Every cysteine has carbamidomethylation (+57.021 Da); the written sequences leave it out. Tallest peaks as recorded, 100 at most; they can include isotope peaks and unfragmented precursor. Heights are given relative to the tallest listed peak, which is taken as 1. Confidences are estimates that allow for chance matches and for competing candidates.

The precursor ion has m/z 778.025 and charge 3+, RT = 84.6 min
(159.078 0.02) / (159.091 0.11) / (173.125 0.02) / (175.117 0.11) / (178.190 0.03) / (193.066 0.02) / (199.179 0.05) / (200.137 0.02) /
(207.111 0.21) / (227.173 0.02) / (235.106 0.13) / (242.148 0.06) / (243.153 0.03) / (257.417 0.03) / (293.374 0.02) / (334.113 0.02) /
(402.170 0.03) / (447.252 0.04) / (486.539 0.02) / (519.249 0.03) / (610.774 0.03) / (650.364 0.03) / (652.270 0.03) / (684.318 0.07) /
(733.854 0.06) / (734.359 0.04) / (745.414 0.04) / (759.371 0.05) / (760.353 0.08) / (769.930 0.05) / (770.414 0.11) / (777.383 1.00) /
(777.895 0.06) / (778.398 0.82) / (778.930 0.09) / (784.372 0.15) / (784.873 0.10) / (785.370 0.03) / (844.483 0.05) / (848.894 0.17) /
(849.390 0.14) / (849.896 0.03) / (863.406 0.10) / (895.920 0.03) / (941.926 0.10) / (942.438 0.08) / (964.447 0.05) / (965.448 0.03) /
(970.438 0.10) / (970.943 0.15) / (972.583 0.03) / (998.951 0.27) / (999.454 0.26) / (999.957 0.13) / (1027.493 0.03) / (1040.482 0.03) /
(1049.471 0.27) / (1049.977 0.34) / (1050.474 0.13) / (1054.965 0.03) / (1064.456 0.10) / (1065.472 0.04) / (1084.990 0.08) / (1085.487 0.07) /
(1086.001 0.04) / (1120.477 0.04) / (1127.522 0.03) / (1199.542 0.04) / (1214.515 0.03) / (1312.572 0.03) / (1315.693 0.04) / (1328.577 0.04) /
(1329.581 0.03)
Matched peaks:
m/z 159.091: imm W
m/z 175.117: y1
m/z 207.111: a2
m/z 235.106: b2
m/z 402.170: TGGW internal
m/z 610.774: y10²⁺
m/z 652.270: y5
m/z 684.318: y11²⁺
m/z 733.854: y12²⁺
m/z 734.359: y12²⁺ isotope
m/z 784.372: y13²⁺
m/z 784.873: y13²⁺ isotope
m/z 785.370: y13²⁺ 2nd isotope
m/z 848.894: y14²⁺
m/z 849.390: y14²⁺ isotope
m/z 849.896: y14²⁺ 2nd isotope
m/z 941.926: y15²⁺
m/z 970.438: y16²⁺
m/z 970.943: y16²⁺ isotope
m/z 998.951: y17²⁺
m/z 999.454: y17²⁺ isotope
m/z 999.957: y17²⁺ 2nd isotope
m/z 1040.482: y18-H2O²⁺
m/z 1049.471: y18²⁺
m/z 1049.977: y18²⁺ isotope
m/z 1050.474: y18²⁺ 2nd isotope
m/z 1064.456: y9
m/z 1084.990: y19²⁺
m/z 1085.487: y19²⁺ isotope
Putative IDs:
1. YATGGWETVFRPVSETCTDR (confidence 0.99)
Chemical formula: C101H150N28O34S; Monoisotopic mass: 2331.0590 Da; Explained intensity: 49%; Bonds covered: 13 of 19; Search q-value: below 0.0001; From protein: Alpha-(1,6)-fucosyltransferase (FUT8, Q9BYC5); Residues the ladder does not order: P12-E15, T16-D19

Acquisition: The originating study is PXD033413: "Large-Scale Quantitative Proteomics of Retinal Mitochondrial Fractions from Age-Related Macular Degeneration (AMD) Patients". Organism(s): Homo sapiens. Conditions of this sample: material: retinal pigment epithelium, organelle-enriched fraction; clinical group: no AMD (Minnesota Grading System stage 1). The sample was digested using trypsin. Mass spectrometer used: Orbitrap Fusion Lumos.